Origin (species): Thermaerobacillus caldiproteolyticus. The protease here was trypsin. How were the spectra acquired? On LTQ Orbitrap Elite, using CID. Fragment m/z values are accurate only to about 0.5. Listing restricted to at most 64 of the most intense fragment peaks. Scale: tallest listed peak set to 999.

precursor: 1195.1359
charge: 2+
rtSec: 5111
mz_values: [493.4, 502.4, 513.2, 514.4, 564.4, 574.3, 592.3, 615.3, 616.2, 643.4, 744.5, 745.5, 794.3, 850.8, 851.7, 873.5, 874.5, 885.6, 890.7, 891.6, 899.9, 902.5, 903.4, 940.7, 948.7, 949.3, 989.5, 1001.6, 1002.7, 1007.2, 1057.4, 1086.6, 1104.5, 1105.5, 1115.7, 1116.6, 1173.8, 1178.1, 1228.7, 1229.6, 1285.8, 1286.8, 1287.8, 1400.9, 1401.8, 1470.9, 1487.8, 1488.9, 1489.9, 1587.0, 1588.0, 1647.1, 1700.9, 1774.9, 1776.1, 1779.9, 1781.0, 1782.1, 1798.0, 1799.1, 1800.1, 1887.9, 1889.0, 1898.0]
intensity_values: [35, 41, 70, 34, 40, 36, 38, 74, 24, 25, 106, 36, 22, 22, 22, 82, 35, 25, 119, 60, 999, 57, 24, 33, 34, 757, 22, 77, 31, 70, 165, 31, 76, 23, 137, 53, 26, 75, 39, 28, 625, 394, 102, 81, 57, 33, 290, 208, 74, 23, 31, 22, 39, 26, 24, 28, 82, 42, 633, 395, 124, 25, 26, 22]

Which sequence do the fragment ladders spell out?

Precursor record: m/z 1195.1359 | charge 2+ | neutral mass 2388.257 Da.

We read the y series from the C-terminus, starting from water plus a proton (19.018):
y? 502.4: +483.4 = a gap that this step does not resolve
y? 744.5: +242.1 = maybe E + L/I, or K/Q + N; order not shown
y? 873.5: +129.0 = E
y? 1001.6: +128.1 = K/Q
y? 1115.7: +114.1 = N
y? 1228.7: +113.0 = L/I
y? 1285.8: +57.1 = G
y? 1400.9: +115.1 = D
y? 1487.8: +86.9 = S
y? 1587.0: +99.2 = V
y? 1700.9: +113.9 = N
y? 1798.0: +97.1 = P
Beyond the last y ion, up to the whole peptide (MH+): 591.3 = a gap that this step does not resolve

b-ion ladder, read starting at the N-terminus, from a single proton (1.007):
b? 493.4: +492.4 = a gap that this step does not resolve
b? 592.3: +98.9 = V
b? 902.5: +310.2 = maybe F + Y, or M(+15.99) + Y; order not shown
b? 989.5: +87.0 = S
b? 1104.5: +115.0 = D
b? 1774.9: +670.4 = a gap that this step does not resolve
b? 1887.9: +113.0 = L/I
From: last b ion; to: whole peptide (MH+ - H2O); difference: 483.4 = a gap that this step does not resolve

Joining the ladders at b 1774.9 and y 744.5: 129.1 = E

These steps get as far as [492.4 Da]VPNVSDGLN(K/Q)EEL[483.4 Da], leaving the gaps open. I and L are not distinguished.

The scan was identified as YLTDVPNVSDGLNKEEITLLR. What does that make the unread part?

YLTD accounts for the 492.4 gap (calc. 492.222).
TLLR accounts for the 483.4 gap (calc. 483.317).
The whole peptide comes to 2388.254 Da, against 2388.257 measured.

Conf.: 0.99
Ion assignments:
m/z 899.9: y16^2
m/z 949.3: y17^2
m/z 1798.0: y16
m/z 1285.8: y11
m/z 1799.1: y16 13C
m/z 1286.8: y11 13C
m/z 1487.8: y13
m/z 1488.9: y13 13C
m/z 1057.4: y19^2
m/z 1115.7: y9
m/z 890.7: y16-18^2
m/z 744.5: y6
m/z 873.5: y7
m/z 1781.0: y16-17
m/z 1400.9: y12
m/z 1001.6: y8
m/z 1104.5: b10
m/z 902.5: b8
m/z 1401.8: y12 13C
m/z 1116.6: y9 13C
m/z 1782.1: y16-17 13C
m/z 502.4: y4
m/z 564.4: a5
m/z 1228.7: y10
m/z 1700.9: y15
m/z 592.3: b5
m/z 745.5: y6 13C
m/z 574.3: b5-18
m/z 493.4: b4
m/z 1470.9: y13-17
m/z 1002.7: y8 13C
m/z 1086.6: b10-18
m/z 1229.6: y10 13C
m/z 1779.9: y16-18
m/z 1774.9: b16
m/z 1889.0: b17 13C
m/z 643.4: y11^2
m/z 1887.9: b17
m/z 903.4: b8 13C
m/z 1776.1: b16 13C
m/z 1105.5: b10 13C
m/z 1587.0: y14
m/z 989.5: b9